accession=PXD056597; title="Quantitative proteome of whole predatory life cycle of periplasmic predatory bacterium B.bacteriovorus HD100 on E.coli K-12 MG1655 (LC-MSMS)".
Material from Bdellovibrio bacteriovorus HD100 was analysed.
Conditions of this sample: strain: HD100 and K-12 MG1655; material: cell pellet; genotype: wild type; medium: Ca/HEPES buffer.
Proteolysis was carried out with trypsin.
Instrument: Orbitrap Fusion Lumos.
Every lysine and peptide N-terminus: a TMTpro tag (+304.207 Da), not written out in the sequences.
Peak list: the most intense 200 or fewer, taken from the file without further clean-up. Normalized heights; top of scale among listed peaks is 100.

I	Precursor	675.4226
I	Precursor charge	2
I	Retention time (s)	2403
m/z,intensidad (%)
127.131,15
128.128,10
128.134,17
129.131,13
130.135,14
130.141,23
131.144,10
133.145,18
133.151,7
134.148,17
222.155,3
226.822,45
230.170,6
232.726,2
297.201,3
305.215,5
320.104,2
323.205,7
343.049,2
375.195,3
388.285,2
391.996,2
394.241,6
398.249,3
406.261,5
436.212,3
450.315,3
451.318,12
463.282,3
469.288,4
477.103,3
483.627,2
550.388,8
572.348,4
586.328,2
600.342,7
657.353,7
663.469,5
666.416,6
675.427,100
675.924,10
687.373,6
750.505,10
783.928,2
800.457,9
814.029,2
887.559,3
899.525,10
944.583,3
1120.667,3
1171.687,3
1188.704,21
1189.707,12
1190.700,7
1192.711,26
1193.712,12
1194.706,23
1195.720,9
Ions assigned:
mz,ion
451.318,y1
550.388,y2
663.469,y3
750.505,y4
887.559,y5
944.583,y6
406.261,b1
463.282,b2
600.342,b3
687.373,b4
800.457,b5
899.525,b6
572.348,a3
666.416,prec-H2O^2
675.427,prec^2
305.215,whole tag
127.131,reporter ion
128.128,reporter ion
128.134,reporter ion
129.131,reporter ion
130.135,reporter ion
130.141,reporter ion
131.144,reporter ion
133.145,reporter ion
133.151,reporter ion
134.148,reporter ion
675.924,prec^2 iso1
Top candidate: TGHSLVK
Confidence: confident, 99%
Modifications: only the fixed ones
Formula: C48[13C]14H106N12[15N]4O16
Theoretical neutral mass: 1348.8324 Da
Matched intensity: 60%
Backbone bonds with an ion: 6 of 6
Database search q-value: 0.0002
Protein match: Pmm protein (pmm, Q6MRQ8)
Position in protein: 302-308
Organism: Bdellovibrio bacteriovorus
Precursor neutral mass: 1348.831 Da